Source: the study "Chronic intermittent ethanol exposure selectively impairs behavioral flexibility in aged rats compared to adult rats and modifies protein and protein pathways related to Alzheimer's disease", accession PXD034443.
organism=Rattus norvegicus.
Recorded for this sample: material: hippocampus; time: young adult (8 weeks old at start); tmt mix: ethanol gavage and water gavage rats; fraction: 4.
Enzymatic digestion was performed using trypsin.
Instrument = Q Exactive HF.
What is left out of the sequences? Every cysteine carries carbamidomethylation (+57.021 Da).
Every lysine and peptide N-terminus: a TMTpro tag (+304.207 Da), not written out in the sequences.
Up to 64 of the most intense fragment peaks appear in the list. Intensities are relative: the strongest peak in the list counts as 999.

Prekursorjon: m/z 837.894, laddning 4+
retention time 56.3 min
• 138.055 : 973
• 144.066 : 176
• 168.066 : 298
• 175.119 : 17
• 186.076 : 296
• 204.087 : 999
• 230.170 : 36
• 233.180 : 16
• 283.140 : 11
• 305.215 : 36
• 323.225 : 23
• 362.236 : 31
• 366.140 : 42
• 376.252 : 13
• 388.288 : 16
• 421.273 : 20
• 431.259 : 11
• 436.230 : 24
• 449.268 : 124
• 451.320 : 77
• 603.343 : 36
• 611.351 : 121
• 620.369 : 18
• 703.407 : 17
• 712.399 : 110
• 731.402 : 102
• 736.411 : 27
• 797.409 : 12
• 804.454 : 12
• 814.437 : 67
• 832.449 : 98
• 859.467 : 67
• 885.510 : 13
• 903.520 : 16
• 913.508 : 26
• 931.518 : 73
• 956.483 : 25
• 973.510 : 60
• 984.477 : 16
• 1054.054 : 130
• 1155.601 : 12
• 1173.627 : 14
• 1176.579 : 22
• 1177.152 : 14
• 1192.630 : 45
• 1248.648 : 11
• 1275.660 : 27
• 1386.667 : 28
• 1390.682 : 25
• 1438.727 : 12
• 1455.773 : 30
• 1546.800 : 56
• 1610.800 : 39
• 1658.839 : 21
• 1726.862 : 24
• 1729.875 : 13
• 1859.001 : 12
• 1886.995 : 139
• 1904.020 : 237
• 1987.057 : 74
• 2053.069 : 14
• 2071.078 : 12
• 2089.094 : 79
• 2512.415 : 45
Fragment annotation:
451.320	y1
611.351	y2
712.399	y3
859.467	y4
973.510	y5
1173.627	y7
362.236	b1
449.268	b2
603.343	b4
731.402	b5
832.449	b6
931.518	b7
1192.630	b9
956.483	y5-NH3
1438.727	y10-NH3
431.259	b2-H2O
814.437	b6-H2O
913.508	b7-H2O
1275.660	b10-H2O
421.273	a2
703.407	a5
804.454	a6
903.520	a7
138.055	ox HexNAc fragment
144.066	ox HexNAc fragment
168.066	ox HexNAc-2H2O
186.076	ox HexNAc-H2O
204.087	ox HexNAc
366.140	ox HexHexNAc
1054.054	Y1 2+
1904.020	Y0
283.140	int(PGQ)
305.215	tag ion
Likeliest peptide: GSPGQTVNFTCK carrying about 1445 Da of N-glycan of unsettled composition
Certainty: probable, 90%
Observed mass: 3347.547 Da